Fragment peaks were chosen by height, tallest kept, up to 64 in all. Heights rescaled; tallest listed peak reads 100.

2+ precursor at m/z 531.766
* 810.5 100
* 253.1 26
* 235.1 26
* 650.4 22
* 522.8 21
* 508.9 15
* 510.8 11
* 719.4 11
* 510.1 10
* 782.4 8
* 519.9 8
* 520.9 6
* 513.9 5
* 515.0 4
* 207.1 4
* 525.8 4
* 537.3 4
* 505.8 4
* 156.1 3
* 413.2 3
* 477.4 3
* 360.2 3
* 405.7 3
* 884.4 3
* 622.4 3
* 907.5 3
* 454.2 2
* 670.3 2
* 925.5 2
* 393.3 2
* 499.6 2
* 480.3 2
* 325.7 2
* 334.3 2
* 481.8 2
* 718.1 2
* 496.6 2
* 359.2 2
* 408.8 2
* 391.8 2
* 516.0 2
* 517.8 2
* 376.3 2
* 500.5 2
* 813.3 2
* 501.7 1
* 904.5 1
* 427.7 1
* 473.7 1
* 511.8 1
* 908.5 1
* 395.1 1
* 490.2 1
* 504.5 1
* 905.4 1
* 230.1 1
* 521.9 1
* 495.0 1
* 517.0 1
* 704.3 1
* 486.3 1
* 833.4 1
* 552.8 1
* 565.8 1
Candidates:
1. (+229.16)-YSGLC(+57.02)PH (0.99)
Modifications: a TMT 6/10/11-plex tag on the N-terminus and carbamidomethylation on C5
Calculated mass: 1061.5167 Da
Protein: C-1-tetrahydrofolate synthase, cytoplasmic (MTHFD1, P11586)
Precursor neutral mass: 1061.517 Da
Termini: one end was not made by the enzyme
Peak labels:
156.1	y1+
235.1	y2-H2O+
253.1	y2+
393.3	b1+
413.2	y3+
522.8	p-H2O++
537.3	b3+
622.4	a4+
650.4	b4+
670.3	y6+
782.4	a5+
810.5	b5+
907.5	b6+
908.5	b6+ iso1

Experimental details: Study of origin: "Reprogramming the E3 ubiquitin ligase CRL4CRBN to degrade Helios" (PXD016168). The biological material was derived from Homo sapiens. Sample conditions: run type: fraction series; strain: Jurkat; material: cells; health: T-cell acute lymphoblastic leukemia cell line; time: 4 hours; tmt channels: vehicle (DMSO) x3, ALV1 1 µM, ALV2 1 µM; fraction: 10. Peptides were generated by digestion with trypsin. Acquisition details: instrument Orbitrap Fusion Lumos, fragmentation CID. Fragments were measured at unit resolution, so match them within 0.5 m/z.